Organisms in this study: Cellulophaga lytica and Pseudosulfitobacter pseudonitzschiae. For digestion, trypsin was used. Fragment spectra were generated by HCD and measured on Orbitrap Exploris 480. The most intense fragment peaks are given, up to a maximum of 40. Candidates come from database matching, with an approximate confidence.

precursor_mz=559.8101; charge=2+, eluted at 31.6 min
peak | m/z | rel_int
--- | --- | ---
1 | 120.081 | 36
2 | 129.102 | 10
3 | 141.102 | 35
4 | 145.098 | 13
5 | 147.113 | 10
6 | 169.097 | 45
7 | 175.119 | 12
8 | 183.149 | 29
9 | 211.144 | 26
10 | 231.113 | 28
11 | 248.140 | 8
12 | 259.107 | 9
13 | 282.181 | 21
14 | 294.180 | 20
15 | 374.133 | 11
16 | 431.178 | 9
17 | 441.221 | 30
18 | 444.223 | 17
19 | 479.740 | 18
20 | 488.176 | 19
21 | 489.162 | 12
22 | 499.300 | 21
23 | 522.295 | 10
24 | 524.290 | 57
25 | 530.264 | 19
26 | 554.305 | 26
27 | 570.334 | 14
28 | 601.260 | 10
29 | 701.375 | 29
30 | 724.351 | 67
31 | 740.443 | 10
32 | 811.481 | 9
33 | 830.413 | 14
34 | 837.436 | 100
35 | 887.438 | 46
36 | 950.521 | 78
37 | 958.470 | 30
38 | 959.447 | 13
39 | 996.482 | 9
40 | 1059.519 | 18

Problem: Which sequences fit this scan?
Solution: APLLSDEVFK
Confidence: firm

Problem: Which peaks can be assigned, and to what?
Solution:
120.081 → immonium F
129.102 → y(1)-18
141.102 → a(2)
147.113 → y(1)
169.097 → b(2)
183.149 → internal PL-28
211.144 → internal PL
282.181 → b(3)
294.180 → y(2)
431.178 → internal SDEV
522.295 → y(4)
524.290 → y(9)(2+)
724.351 → y(6)
837.436 → y(7)
950.521 → y(8)
Probably co-isolated: QFDDITAGEFLHER, 3+, precursor 559.94. Ions: y(1) 175.119, y(3) 441.221, y(4) 554.305, y(5) 701.375, y(6) 830.413, y(7) 887.438, y(8) 958.470, y(9) 1059.519